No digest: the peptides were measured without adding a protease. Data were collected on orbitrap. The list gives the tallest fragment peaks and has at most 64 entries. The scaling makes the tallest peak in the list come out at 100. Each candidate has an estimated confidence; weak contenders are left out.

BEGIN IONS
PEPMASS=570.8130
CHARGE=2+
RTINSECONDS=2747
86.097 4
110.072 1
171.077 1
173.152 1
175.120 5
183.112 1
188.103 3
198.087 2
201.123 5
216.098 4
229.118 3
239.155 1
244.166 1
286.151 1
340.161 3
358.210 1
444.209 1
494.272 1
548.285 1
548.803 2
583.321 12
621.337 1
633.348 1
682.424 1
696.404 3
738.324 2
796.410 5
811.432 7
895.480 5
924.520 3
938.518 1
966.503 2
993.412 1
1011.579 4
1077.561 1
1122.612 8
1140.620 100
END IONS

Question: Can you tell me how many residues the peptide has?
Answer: Length: 9 residues.

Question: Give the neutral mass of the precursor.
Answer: 1139.611 Da, where the mass equals 2 times (m/z − 1.00728).

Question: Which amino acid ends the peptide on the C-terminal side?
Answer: Arginine (R).

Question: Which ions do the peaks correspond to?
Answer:
y1: 175.120
a2: 201.123
b2: 229.118
y4: 494.272
y5-NH3: 633.348
y6-NH3: 796.410
b7: 895.480
b8: 966.503
y8: 1011.579
parent: 1140.620

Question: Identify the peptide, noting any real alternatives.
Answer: EVVYRFTAR (99%)
Apparently also in the isolation window: NTIDIPQNPK, 2+, precursor 570.31. Ions: b2 216.098, y2 244.166, y3 358.210, b4 444.209, y5 583.321, y6 696.404, y7 811.432, y8 924.520